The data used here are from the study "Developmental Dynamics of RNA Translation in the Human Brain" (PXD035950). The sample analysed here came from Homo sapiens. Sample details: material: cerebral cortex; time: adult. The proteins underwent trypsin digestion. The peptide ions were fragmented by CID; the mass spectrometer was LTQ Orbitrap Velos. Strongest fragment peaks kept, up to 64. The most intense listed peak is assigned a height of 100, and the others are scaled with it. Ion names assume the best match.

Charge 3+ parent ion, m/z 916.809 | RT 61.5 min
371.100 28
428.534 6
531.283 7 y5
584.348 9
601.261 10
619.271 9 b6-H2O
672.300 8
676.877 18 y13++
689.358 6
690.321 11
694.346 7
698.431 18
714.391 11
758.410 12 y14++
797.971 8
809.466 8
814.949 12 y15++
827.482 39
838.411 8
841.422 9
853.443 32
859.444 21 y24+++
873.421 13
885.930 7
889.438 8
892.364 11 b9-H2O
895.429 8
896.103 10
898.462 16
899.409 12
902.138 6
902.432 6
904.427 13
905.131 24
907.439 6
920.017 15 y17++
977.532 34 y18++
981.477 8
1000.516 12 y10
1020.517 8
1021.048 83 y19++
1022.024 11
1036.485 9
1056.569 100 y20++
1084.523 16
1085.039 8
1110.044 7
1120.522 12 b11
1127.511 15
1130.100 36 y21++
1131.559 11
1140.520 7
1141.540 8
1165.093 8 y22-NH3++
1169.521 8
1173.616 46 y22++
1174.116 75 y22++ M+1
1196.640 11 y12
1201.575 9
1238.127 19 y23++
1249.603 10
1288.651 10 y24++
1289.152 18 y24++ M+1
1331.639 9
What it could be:
#1 TATESFASDPILYRPVAVALDTKGPE (99%)
Molecular formula: C123H194N30O41; Calculated monoisotopic mass: 2747.4018 Da; Peptide ends: one end was not made by the enzyme